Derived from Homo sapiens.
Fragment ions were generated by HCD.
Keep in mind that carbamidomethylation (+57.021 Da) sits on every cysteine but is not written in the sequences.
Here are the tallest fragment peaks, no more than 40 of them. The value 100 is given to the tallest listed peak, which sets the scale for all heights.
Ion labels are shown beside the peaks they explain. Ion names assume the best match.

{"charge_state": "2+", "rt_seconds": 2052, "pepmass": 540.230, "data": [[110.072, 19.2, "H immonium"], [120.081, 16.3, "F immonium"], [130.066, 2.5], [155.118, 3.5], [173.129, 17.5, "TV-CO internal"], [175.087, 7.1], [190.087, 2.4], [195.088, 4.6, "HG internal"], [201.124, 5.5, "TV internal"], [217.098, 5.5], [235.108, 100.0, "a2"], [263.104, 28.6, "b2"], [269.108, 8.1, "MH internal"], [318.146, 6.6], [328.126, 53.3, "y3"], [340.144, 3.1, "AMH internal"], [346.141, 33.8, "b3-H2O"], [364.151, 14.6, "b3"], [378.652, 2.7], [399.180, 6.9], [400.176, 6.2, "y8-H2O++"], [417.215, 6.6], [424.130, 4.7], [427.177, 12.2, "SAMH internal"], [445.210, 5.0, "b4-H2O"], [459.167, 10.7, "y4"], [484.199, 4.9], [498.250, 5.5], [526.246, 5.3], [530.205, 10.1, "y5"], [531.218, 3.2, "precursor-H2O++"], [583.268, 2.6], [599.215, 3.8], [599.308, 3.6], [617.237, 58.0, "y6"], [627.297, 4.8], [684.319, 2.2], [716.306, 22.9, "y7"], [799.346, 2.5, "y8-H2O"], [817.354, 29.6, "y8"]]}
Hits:
* DFTVSAMHGD (confidence 0.99)
Formula: C45H66N12O17S; Share of listed intensity explained: 85%; Cleavages seen: 6 of 9; Protein: Eukaryotic initiation factor 4A-I (EIF4A1, P60842); Position in protein: 296-305; Species: Homo sapiens; Measured neutral mass: 1078.445 Da; Order taken from the database: D1-F2, H8-D10